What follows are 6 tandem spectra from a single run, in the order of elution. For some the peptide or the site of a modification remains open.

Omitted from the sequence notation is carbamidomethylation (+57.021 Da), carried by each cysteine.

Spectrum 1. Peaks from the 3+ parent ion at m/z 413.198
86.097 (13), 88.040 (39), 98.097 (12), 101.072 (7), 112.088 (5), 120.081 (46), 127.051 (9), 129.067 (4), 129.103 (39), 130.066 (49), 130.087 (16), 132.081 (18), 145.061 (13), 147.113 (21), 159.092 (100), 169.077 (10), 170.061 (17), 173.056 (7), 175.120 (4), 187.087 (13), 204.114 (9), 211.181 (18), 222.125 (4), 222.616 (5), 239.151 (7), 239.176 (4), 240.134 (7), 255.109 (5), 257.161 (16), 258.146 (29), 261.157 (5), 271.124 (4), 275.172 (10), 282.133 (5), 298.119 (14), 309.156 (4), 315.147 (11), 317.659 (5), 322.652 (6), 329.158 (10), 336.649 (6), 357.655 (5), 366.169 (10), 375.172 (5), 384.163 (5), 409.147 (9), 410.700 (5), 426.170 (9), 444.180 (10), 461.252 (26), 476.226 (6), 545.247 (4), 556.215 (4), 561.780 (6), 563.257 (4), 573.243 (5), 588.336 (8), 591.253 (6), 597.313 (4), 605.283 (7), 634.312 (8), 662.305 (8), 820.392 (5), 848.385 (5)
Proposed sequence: DGDRFWWQK
Est. probability: 0.99
Cleavages seen: 7 of 8
Fragment matches: imm W (159.092); imm F (120.081); a1 (88.040); y1-H2O (129.103); y2-NH3 (258.146); y3 (461.252); y1 (147.113); y1-NH3 (130.087); y2-H2O (257.161); a2 (145.061); internal-WQ (315.147); b4 (444.180); y2 (275.172); internal-GDR (329.158); b4-H2O (426.170); internal-DRFW (605.283); b2 (173.056); imm Q (101.072); y8^2 (561.780); b5 (591.253); internal-GDRF (476.226); imm R-NH3 (112.088); b5-H2O (573.243); y3-NH3^2 (222.616); a5 (563.257)

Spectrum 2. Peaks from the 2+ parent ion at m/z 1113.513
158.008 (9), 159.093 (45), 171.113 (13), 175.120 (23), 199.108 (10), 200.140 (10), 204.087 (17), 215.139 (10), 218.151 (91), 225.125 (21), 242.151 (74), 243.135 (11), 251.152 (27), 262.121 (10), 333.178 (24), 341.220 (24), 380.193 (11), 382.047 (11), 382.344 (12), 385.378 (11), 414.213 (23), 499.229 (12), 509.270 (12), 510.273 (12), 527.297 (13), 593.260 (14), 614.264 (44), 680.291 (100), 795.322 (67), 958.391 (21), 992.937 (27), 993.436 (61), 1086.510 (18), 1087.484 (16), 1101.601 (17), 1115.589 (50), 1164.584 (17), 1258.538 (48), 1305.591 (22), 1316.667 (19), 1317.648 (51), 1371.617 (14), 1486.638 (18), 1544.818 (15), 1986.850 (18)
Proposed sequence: LQPTWNDLGDKYN[Deamidated]SMEDAK
Est. probability: 0.99
Cleavages seen: 10 of 18
Fragment matches: y6 (680.291); y2 (218.151); b2 (242.151); y7 (795.322); y17^2 isotope (993.436); y11 (1258.538); imm W (159.093); internal-PTWND (614.264); y17^2 (992.937); y3 (333.178); y8 (958.391); b2-NH3 (225.125); y13 (1486.638); y12 (1371.617); y5 (593.260); internal-LG (171.113); internal-PTWN (499.229); y2-H2O (200.140); internal-PT (199.108)

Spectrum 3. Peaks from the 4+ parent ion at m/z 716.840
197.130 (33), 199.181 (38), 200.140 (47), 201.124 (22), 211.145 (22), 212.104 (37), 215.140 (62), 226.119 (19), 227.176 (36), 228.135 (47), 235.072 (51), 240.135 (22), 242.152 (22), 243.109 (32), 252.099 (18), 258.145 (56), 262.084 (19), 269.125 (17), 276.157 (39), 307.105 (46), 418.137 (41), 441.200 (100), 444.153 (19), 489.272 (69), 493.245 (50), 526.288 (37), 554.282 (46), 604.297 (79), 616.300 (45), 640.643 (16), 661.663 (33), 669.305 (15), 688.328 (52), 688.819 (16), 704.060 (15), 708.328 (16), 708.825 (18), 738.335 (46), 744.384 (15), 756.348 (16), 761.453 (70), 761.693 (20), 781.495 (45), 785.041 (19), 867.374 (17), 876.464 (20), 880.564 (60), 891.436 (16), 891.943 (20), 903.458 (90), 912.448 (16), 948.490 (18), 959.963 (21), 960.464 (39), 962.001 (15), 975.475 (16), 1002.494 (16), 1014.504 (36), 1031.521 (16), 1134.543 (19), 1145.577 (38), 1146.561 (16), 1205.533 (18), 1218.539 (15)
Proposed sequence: NPGNQAAYEHFETMKNQWIDNVEK picked at isotope +1
Est. probability: 0.85
Could also be: none of these, probability 0.15
Cleavages seen: 11 of 23
Fragment matches: y7 (903.458); y5 (604.297); y4 (489.272); y2-H2O (258.145); y15^2 isotope (960.464); y2 (276.157); y9 (1145.577); b2 (212.104); y8-NH3 (1014.504); y15^2 (959.963); y14^2 isotope (891.943); y19^3 (785.041); b3-NH3 (252.099); b3 (269.125); y14^2 (891.436); y8 (1031.521)

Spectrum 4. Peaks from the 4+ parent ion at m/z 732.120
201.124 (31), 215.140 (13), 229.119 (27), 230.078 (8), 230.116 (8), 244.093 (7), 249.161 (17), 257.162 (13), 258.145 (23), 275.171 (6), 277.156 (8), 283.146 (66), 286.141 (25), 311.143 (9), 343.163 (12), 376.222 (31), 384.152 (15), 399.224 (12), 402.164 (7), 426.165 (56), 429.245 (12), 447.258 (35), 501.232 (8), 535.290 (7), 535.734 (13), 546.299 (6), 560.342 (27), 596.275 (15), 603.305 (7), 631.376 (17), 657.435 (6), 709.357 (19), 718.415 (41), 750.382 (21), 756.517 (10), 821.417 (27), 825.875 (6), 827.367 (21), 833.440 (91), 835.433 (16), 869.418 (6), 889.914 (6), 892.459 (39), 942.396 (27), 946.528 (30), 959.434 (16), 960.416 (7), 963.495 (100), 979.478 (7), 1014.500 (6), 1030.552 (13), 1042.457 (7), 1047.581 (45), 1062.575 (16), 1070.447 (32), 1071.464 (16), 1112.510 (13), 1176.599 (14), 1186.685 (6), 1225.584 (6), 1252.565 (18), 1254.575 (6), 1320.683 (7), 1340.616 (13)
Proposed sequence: YFDLGLPNRDQTDDQVTIDSALATQK picked at isotope +1
Est. probability: 0.90
Cleavages seen: 15 of 25
Fragment matches: y8 (833.440); a2 (283.146); b3 (426.165); y10 (1047.581); y7 (718.415); y4 (447.258); internal-VT (201.124); y3 (376.222); y9 (946.528); y5 (560.342); internal-DL (229.119); internal-DLG (286.141); y2-NH3 (258.145); b6 (709.357); y6 (631.376); b5 (596.275); y2-H2O (257.162); y10-NH3 (1030.552); internal-TI (215.140); internal-DLGL (399.224); y4-H2O (429.245); internal-DQV (343.163); b2 (311.143); internal-QT (230.116); internal-DQ (244.093); b15^2 (889.914); y2 (275.171); b14^2 (825.875)

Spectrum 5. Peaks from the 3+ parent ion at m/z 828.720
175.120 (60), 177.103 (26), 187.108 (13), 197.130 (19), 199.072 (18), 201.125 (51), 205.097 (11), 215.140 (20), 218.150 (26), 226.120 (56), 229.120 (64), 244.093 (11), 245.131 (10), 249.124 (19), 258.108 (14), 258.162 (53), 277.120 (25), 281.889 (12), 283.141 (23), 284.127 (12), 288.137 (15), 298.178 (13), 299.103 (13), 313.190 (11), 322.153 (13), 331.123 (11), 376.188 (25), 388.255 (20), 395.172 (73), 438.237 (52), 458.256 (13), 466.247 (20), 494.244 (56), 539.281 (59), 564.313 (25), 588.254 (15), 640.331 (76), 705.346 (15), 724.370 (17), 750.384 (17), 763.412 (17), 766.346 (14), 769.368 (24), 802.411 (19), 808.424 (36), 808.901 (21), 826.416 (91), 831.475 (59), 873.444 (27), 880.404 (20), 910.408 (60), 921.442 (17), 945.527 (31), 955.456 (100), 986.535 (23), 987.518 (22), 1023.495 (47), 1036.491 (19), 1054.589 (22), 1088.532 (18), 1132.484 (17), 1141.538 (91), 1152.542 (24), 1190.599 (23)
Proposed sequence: EPWVEQEGPQYWEWTTGYAK
Est. probability: 0.90
Cleavages seen: 8 of 19
Fragment matches: y8 (955.456); y9 (1141.538); y7 (826.416); y6 (640.331); b3-H2O (395.172); y5 (539.281); b4-H2O (494.244); y4 (438.237); y2-NH3 (201.125); y2 (218.150); internal-GPQ (283.141); y17^2 (1036.491); internal-EGP (284.127)

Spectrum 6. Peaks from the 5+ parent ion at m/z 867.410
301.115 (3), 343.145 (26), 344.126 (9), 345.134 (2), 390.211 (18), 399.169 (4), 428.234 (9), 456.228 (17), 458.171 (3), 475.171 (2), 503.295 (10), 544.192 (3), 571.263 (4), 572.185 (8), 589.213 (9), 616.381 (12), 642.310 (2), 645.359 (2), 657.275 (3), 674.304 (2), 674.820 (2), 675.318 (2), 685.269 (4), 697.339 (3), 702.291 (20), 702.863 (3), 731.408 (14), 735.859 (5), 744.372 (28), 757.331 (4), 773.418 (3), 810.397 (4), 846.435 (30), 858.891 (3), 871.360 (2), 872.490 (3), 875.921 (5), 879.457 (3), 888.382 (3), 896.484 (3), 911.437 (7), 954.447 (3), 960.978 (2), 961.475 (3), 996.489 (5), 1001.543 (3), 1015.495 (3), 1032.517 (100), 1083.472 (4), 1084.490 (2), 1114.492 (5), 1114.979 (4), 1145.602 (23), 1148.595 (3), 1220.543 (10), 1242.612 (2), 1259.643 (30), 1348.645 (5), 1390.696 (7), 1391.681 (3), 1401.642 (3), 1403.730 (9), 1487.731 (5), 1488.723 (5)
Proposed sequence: GQDMETEAHQNKLEEMINELAVAMTAVKHEQEYMEVR picked at isotope +1
Est. probability: 0.40
Could also be: GQDMETEAHQN[Deamidated]KLEEMINELAVAMTAVKHEQEYMEVR, probability 0.25; GQDMETEAHQ[Deamidated]NKLEEMINELAVAMTAVKHEQEYMEVR, probability 0.15; GQDMETEAHQNKLEEMIN[Deamidated]ELAVAMTAVKHEQEYMEVR, probability 0.10
Fragment matches under the best match: y9 (1220.543); y15^2 (911.437); y14^2 (875.921); y10 (1348.645); y17^2 (996.489); b19^2 (1114.492); y8 (1083.472); y13^2 (810.397); y7 (954.447); y16^2 isotope (961.475); y5 (697.339); b3 (301.115); y16^2 (960.978); y10^2 isotope (675.318); y10^2 (674.820)

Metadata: Sample origin: Homo sapiens. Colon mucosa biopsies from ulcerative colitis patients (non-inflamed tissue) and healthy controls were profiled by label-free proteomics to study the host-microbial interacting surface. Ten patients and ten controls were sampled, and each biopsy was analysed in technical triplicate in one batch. Experimental condition: material: colon mucosa biopsy (sigmoid); clinical group: ulcerative colitis (non-inflamed tissue); method: nanoLC C18, Q Exactive Plus, positive DDA, label-free. Proteins were subjected to digestion with trypsin. Fragmentation technique: HCD.